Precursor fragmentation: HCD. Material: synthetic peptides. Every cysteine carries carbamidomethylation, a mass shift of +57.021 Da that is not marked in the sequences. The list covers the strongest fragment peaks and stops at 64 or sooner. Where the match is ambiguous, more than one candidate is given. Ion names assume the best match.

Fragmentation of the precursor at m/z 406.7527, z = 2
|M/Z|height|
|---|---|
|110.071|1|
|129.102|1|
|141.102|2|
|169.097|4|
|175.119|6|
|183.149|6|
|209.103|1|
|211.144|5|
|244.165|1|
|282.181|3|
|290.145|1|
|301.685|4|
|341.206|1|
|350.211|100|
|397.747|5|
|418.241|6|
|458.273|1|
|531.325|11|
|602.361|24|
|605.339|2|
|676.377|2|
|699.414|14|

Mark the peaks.
175.119 -> y1+, 290.145 -> y2+, 418.241 -> y3+, 531.325 -> y4+, 602.361 -> y5+, 301.685 -> y5++, 699.414 -> y6+, 350.211 -> y6++, 211.144 -> b2+, 282.181 -> b3+, 341.206 -> y6-H2O++, 183.149 -> a2+, 397.747 -> prec-H2O++, 141.102 -> int PA-CO, 169.097 -> int PA

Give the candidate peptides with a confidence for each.
LPALKDR
Match probability: 99%

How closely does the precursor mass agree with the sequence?
Taking 406.7531 as the calculated m/z, the error equals -0.9 ppm.

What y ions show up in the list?
y1, y2, y3, y4, y5 and y6.

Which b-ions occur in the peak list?
b2 and b3.

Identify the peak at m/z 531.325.
The peak at m/z 531.325 is the ion y4+, which here means the last 4 residues (LKDR), charge 1+.